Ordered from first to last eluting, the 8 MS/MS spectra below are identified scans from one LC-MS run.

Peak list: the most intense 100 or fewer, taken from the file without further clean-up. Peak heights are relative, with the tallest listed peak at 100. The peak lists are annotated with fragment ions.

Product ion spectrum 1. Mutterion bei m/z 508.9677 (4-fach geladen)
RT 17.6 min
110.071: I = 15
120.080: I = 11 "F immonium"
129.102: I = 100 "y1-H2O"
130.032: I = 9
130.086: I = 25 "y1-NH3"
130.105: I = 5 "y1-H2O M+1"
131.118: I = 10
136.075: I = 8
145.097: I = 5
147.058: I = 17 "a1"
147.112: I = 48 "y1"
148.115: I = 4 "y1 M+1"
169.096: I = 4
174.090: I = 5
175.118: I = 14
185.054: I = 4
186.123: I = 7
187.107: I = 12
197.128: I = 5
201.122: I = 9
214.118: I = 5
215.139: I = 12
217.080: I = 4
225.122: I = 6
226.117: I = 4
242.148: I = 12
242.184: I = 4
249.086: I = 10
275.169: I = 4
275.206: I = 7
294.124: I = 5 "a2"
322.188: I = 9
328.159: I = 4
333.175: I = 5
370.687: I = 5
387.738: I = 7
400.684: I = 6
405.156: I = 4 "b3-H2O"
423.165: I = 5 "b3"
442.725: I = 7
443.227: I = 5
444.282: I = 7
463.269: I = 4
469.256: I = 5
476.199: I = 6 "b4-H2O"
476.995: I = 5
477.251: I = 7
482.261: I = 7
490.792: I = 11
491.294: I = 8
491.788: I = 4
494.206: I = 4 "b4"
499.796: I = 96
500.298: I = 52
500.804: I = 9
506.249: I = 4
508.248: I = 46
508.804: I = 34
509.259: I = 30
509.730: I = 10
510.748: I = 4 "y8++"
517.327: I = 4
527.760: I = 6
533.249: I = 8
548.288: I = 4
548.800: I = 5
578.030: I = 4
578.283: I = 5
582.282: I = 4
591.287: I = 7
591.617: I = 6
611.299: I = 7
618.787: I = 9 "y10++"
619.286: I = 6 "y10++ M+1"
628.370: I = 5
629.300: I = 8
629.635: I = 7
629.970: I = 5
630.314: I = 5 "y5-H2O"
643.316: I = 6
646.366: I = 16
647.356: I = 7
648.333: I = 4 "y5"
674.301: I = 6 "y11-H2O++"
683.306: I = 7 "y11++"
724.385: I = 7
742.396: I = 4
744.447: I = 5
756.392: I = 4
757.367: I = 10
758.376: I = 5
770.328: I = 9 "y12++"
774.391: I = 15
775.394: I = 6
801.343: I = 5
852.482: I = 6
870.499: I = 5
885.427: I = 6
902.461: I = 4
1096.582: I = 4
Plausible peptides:
  C[+71.0371]FTAC[+71.0371]ESEEDKDRTEK, 0.90

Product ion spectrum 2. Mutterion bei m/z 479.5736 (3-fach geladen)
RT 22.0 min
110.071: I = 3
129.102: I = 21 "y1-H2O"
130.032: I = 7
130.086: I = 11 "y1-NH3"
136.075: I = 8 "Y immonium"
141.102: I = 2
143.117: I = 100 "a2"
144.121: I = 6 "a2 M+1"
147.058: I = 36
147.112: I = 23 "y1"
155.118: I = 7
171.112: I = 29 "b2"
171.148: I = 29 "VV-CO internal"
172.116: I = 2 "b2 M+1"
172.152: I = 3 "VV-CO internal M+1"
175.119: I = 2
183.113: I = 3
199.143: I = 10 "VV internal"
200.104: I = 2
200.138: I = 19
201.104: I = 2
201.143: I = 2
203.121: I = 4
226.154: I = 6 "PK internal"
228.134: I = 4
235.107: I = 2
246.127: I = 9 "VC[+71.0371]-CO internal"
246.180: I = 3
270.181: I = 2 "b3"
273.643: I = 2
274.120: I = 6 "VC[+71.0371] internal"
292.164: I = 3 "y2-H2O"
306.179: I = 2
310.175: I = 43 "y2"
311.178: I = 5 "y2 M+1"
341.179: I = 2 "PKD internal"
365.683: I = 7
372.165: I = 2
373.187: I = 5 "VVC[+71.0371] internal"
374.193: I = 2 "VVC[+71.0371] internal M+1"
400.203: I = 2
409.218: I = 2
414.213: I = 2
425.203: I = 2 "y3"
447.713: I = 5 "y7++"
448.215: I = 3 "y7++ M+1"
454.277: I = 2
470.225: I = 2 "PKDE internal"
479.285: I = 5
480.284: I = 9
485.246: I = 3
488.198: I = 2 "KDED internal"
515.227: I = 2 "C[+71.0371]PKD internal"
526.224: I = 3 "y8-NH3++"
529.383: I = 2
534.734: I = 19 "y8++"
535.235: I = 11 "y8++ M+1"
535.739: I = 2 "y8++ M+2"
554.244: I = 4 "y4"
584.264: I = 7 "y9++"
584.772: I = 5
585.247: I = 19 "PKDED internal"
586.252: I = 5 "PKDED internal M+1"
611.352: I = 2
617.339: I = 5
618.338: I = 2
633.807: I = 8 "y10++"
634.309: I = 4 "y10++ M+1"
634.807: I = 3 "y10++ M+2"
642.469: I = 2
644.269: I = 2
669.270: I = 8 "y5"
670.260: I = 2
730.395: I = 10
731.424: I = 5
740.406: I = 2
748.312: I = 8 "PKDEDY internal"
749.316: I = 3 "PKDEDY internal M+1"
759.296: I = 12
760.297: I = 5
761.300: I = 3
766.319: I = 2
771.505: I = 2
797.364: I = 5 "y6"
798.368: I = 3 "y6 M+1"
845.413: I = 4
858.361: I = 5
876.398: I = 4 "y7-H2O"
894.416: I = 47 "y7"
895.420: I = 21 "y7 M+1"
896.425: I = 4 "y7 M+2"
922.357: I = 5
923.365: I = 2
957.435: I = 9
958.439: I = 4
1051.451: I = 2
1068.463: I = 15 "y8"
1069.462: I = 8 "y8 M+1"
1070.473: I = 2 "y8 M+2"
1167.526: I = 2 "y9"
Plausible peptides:
  AVVVC[+71.0371]PKDEDYK, 0.90

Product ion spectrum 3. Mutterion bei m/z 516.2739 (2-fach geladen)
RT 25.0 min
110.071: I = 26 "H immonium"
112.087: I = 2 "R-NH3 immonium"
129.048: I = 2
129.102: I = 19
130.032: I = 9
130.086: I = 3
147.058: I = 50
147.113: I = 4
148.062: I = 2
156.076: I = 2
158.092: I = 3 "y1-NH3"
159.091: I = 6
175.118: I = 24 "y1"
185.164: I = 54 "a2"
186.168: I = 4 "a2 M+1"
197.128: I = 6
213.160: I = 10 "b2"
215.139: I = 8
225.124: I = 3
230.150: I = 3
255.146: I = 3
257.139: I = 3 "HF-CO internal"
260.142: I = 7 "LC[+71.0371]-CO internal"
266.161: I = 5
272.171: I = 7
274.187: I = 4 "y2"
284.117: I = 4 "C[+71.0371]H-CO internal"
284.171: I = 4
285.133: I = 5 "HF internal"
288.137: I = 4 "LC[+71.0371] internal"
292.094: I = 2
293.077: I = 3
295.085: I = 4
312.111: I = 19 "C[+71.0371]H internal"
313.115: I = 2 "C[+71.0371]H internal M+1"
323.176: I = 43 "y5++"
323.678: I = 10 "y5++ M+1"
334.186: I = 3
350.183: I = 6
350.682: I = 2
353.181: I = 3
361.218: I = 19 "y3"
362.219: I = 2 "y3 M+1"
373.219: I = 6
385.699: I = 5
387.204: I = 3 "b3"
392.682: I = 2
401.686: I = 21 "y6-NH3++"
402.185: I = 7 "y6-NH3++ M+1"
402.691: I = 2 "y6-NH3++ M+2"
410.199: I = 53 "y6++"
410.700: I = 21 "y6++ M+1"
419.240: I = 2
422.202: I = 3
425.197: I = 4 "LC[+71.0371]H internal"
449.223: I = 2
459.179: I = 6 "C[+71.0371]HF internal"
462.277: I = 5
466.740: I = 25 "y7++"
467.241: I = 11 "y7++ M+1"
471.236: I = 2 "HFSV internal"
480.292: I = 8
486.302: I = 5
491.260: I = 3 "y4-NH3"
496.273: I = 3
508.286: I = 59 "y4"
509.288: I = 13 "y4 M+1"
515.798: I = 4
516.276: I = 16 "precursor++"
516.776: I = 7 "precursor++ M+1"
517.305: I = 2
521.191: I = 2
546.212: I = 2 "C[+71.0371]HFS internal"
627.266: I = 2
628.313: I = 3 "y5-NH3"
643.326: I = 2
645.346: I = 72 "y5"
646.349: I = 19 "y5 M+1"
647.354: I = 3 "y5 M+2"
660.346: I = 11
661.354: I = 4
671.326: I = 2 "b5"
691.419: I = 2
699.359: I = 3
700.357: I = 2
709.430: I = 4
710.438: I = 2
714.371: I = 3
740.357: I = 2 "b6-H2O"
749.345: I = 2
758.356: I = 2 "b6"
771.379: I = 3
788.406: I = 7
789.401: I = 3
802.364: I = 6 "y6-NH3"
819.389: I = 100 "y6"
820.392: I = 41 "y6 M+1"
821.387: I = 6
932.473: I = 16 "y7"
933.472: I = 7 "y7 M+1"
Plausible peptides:
  VLC[+71.0371]HFSVR, 0.90

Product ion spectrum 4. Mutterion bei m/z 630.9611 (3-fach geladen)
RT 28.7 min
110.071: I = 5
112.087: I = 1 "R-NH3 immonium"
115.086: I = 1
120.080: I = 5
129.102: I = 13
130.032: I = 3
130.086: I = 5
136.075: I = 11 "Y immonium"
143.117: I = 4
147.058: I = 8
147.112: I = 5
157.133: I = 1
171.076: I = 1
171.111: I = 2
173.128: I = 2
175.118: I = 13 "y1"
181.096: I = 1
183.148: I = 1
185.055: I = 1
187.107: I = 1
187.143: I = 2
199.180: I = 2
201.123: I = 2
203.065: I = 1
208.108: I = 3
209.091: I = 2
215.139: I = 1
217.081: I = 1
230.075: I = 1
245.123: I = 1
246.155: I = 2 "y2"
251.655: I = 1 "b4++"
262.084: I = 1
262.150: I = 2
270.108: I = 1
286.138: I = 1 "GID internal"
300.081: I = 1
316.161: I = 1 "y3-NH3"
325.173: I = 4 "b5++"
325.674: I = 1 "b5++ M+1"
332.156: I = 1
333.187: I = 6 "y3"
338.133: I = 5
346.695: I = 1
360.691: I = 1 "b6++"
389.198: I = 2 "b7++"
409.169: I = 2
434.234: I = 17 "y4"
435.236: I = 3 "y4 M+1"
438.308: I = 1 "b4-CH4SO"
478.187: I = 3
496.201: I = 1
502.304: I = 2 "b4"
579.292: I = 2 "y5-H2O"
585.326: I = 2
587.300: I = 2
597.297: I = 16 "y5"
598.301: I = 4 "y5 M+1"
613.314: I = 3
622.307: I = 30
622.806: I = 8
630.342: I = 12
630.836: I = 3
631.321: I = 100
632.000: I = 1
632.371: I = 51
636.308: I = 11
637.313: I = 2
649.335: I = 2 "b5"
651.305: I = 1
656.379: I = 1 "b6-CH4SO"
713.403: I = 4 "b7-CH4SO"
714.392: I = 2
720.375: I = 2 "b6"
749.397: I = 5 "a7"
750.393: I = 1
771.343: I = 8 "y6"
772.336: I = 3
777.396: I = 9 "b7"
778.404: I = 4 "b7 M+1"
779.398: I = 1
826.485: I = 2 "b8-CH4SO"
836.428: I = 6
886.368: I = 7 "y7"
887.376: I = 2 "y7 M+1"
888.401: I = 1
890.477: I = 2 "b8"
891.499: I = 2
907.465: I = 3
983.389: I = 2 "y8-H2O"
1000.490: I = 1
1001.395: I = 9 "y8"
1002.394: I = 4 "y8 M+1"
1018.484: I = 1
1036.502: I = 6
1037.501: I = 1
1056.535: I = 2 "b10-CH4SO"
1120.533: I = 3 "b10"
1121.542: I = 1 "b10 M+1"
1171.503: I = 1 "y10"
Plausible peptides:
  KLLM[+15.9949]M[+15.9949]AGIDDC[+71.0371]YTSAR, 0.90

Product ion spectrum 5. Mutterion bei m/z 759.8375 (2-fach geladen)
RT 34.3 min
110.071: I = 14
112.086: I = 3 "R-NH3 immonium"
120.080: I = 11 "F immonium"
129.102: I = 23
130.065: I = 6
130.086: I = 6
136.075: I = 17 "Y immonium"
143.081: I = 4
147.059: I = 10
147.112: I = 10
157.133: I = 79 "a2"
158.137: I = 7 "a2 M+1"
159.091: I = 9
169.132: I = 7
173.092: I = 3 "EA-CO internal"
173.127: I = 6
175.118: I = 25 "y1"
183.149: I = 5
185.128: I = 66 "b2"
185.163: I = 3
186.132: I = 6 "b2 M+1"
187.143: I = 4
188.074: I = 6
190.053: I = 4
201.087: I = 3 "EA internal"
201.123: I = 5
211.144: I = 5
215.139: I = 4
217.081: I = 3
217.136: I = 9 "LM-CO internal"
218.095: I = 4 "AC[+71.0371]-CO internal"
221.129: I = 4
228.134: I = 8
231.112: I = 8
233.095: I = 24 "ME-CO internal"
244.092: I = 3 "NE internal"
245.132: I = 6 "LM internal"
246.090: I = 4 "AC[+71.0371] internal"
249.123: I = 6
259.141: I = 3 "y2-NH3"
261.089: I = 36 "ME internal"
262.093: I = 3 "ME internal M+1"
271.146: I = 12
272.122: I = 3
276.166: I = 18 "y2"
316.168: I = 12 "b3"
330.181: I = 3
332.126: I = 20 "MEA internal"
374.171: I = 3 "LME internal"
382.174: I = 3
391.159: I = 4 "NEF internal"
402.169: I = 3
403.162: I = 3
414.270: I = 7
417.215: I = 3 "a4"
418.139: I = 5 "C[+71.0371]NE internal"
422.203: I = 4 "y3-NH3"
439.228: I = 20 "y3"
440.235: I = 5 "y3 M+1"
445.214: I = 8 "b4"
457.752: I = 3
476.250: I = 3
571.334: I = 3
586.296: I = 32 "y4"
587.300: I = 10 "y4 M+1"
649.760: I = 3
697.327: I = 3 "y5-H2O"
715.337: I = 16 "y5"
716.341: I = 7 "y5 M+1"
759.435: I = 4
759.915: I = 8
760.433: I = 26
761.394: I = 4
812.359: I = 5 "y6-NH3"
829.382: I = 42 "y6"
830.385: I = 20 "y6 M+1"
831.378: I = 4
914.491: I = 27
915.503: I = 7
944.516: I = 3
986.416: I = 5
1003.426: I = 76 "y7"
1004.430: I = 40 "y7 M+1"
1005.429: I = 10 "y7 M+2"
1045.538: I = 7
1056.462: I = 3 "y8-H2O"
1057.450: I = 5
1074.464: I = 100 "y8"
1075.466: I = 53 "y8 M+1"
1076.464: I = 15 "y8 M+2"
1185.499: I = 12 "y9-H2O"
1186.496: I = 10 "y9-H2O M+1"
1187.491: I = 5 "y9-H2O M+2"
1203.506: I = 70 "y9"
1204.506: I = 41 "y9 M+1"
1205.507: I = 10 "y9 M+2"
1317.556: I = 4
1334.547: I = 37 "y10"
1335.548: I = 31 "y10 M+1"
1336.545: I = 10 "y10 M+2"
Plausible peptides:
  ALMEAC[+71.0371]NEFYTR, 0.90

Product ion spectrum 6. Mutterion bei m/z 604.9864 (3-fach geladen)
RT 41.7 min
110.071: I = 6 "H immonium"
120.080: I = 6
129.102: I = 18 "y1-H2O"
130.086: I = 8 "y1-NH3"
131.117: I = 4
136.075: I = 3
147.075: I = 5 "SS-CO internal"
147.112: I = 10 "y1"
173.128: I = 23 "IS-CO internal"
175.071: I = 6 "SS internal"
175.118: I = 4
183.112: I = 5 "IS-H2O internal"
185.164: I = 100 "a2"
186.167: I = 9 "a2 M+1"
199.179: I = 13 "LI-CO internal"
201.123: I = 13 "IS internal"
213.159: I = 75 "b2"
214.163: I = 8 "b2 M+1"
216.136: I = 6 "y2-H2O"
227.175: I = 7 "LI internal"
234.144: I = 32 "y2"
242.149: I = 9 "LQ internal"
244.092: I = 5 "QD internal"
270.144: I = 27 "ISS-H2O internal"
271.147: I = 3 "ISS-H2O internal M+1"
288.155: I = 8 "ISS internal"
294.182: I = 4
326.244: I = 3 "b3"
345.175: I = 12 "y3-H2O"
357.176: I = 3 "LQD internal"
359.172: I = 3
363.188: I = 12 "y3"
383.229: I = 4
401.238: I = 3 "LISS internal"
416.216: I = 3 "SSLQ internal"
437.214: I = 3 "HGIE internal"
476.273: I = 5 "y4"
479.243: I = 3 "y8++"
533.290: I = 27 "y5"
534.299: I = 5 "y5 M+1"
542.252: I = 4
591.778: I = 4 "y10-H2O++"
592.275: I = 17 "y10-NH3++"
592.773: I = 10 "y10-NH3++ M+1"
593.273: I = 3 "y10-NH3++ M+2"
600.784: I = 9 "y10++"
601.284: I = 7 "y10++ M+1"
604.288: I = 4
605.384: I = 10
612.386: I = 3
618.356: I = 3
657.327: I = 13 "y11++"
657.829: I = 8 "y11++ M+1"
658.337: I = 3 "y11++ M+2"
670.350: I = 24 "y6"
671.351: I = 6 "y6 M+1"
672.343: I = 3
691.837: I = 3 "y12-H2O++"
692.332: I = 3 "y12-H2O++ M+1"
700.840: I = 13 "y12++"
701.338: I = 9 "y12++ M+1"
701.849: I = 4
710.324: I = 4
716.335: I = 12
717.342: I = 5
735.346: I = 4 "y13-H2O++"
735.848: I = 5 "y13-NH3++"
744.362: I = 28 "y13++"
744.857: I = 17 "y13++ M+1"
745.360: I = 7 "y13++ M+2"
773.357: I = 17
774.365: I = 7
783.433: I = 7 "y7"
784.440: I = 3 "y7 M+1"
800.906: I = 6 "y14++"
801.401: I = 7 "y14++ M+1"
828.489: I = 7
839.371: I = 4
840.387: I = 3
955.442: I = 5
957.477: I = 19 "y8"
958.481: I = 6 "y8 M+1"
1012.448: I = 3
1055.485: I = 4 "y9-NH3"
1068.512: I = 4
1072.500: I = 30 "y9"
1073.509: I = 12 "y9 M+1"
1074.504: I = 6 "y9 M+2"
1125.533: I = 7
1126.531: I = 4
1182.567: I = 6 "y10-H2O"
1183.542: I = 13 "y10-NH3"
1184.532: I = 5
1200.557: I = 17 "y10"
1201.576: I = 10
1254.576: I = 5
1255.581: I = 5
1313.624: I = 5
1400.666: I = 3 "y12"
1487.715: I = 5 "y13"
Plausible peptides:
  VLISSLQDC[+71.0371]LHGIESK, 0.90

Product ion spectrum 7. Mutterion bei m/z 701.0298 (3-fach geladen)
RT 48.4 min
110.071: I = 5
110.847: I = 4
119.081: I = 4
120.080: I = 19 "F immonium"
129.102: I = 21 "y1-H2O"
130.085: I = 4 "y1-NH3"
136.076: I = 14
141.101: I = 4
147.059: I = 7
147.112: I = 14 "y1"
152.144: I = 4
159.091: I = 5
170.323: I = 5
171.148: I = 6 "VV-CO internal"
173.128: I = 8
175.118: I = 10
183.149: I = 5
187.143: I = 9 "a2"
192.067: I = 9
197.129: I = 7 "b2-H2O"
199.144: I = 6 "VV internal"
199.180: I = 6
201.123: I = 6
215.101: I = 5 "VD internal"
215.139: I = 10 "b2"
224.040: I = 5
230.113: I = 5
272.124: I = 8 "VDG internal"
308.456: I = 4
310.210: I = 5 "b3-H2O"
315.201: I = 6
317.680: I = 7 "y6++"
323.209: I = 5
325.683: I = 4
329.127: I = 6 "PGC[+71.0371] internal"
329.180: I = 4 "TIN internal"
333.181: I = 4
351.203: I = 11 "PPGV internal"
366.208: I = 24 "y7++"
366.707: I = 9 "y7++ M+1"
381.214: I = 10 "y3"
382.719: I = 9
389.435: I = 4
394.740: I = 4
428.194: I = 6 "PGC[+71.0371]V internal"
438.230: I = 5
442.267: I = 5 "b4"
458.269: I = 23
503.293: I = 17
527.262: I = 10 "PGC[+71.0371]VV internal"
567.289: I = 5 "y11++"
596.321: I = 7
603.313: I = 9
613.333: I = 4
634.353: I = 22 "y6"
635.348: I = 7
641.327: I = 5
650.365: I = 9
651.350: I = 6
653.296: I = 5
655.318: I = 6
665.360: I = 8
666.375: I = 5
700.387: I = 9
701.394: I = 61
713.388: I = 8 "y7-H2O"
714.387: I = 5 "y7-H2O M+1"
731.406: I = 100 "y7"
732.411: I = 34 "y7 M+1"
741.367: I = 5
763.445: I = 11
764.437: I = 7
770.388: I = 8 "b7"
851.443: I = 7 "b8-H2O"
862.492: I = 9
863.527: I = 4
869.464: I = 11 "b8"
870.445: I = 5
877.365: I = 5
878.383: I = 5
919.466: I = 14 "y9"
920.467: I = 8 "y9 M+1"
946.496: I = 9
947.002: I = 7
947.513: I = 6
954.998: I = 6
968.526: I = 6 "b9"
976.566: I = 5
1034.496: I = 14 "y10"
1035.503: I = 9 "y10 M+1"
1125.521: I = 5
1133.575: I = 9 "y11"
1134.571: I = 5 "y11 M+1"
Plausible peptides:
  ITINPGC[+71.0371]VVVDGMPPGVSFK, 0.90

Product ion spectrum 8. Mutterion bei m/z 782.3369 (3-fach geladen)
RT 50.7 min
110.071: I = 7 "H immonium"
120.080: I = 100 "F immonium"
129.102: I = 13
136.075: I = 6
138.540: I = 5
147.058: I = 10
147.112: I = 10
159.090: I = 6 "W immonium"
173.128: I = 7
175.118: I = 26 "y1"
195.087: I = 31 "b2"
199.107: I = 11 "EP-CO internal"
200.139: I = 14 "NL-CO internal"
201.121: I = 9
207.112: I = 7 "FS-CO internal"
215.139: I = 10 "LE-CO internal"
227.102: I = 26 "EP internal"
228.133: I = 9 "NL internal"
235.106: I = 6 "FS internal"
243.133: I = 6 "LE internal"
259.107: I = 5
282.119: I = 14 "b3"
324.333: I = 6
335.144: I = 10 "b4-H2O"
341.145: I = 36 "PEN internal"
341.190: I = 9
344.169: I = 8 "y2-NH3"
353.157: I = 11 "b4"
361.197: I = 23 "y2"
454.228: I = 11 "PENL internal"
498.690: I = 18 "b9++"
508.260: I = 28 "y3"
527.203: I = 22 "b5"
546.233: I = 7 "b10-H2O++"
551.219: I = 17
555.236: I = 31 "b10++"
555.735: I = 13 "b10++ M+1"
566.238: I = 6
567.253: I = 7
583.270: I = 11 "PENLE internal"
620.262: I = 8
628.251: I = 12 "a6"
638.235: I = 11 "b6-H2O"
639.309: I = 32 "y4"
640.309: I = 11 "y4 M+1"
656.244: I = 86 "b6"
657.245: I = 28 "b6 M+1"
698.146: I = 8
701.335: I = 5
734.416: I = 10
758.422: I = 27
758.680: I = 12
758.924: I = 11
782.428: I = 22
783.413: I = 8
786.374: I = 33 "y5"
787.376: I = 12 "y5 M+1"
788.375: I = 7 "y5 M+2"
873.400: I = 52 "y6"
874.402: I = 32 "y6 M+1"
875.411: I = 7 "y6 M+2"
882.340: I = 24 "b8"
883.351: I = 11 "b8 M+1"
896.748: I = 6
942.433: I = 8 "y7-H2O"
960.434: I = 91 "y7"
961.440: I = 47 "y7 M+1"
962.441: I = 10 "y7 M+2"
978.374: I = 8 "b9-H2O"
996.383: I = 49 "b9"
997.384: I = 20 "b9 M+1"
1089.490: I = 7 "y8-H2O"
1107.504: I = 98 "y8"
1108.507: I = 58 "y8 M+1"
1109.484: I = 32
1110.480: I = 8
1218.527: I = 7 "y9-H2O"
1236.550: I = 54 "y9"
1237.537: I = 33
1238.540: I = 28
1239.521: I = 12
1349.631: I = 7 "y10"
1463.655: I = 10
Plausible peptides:
  GHSAC[+71.0371]EPENLEFSSFMFWR, 0.90

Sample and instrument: Species sampled: Homo sapiens. Experimental condition: strain: A549; material: cell lysate immunoprecipitate; genotype: FGFR3 overexpression; extract: anti-FLAG immunoprecipitation. Digestion protease: trypsin. Fragmentation by HCD; spectra measured on Orbitrap Exploris 480.